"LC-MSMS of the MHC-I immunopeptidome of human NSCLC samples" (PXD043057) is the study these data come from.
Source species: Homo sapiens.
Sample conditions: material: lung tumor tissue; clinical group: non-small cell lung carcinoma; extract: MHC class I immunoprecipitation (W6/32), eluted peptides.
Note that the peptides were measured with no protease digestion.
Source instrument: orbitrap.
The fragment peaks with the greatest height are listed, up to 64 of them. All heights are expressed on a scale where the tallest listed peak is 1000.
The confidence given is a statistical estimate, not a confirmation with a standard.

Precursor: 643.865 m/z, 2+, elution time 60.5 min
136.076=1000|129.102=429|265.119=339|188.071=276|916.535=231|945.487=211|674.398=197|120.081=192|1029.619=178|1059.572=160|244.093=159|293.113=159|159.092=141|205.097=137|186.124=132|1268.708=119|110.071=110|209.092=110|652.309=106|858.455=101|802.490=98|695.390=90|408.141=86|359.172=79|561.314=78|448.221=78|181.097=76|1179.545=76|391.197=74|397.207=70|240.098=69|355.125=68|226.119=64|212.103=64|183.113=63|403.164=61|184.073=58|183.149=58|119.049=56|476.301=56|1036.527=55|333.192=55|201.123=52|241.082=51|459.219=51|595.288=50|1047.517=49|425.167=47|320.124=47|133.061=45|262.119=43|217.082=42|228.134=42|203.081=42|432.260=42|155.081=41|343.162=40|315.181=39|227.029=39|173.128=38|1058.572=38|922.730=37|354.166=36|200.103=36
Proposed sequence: QELNKILRSW
Probability: 99%
Modified residues: none; Molecular formula: C58H95N17O16; Share of listed intensity explained: 17%; From protein: Zinc finger MYM-type protein 2 (ZMYM2, Q9UBW7); Location: 1173-1182; Organism: Homo sapiens; Residues the ladder does not order: Q1-E2, L7-S9
Matched peaks:
136.076=1000 unassigned|129.102=429 unassigned|265.119=339 unassigned|188.071=276 unassigned|916.535=231 y7|945.487=211 unassigned|674.398=197 y5|120.081=192 unassigned|1029.619=178 y8|1059.572=160 unassigned|244.093=159 unassigned|293.113=159 unassigned|159.092=141 immonium W|205.097=137 y1|186.124=132 unassigned|1268.708=119 unassigned|110.071=110 unassigned|209.092=110 unassigned|652.309=106 unassigned|858.455=101 unassigned|802.490=98 y6|695.390=90 unassigned|408.141=86 unassigned|359.172=79 unassigned|561.314=78 y4|448.221=78 unassigned|181.097=76 unassigned|1179.545=76 unassigned|391.197=74 unassigned|397.207=70 unassigned|240.098=69 b2-H2O|355.125=68 unassigned|226.119=64 unassigned|212.103=64 unassigned|183.113=63 unassigned|403.164=61 unassigned|184.073=58 unassigned|183.149=58 unassigned|119.049=56 unassigned|476.301=56 unassigned|1036.527=55 unassigned|333.192=55 unassigned|201.123=52 unassigned|241.082=51 b2-NH3|459.219=51 unassigned|595.288=50 unassigned|1047.517=49 unassigned|425.167=47 unassigned|320.124=47 unassigned|133.061=45 unassigned|262.119=43 unassigned|217.082=42 unassigned|228.134=42 unassigned|203.081=42 unassigned|432.260=42 unassigned|155.081=41 unassigned|343.162=40 unassigned|315.181=39 unassigned|227.029=39 unassigned|173.128=38 unassigned|1058.572=38 unassigned|922.730=37 unassigned|354.166=36 b3-NH3|200.103=36 unassigned